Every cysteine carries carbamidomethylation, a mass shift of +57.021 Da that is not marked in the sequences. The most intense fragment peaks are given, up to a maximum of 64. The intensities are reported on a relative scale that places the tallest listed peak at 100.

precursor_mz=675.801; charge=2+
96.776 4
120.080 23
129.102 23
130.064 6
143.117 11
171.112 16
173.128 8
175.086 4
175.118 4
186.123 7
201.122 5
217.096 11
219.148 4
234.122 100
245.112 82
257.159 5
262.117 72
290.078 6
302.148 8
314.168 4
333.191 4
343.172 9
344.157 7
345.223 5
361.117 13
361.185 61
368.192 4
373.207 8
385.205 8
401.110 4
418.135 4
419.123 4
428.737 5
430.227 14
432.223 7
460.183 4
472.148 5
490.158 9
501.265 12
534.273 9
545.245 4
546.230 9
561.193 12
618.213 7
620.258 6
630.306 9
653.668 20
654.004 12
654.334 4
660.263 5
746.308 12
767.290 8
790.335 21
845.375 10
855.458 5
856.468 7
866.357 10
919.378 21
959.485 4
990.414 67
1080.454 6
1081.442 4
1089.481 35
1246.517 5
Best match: NFVAECEAGKPE (99%)
Elemental formula: C57H87N15O21S
Theoretical neutral mass: 1349.5922 Da
Intensity explained: 71%
Cleavages seen: 9 of 11
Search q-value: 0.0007
Measured neutral mass: 1349.587 Da
Cleavage: one end was not made by the enzyme
Fragment annotation:
245.112,y2
373.207,y3
430.227,y4
501.265,y5
630.306,y6
790.335,y7
919.378,y8
990.414,y9
1089.481,y10
545.245,y10(2+)
262.117,b2
361.185,b3
432.223,b4
343.172,b3-H2O
344.157,b3-NH3
234.122,a2
333.191,a3
143.117,int VA-CO
171.112,int VA
186.123,int GK
257.159,int AGK
290.078,int EC
361.117,int AEC
401.110,int ECE-H2O
418.135,int CEAG
419.123,int ECE
460.183,int VAEC
490.158,int AECE
120.080,Imm-F

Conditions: Peptides were produced with trypsin as the protease. Acquisition details: instrument Q Exactive, fragmentation HCD.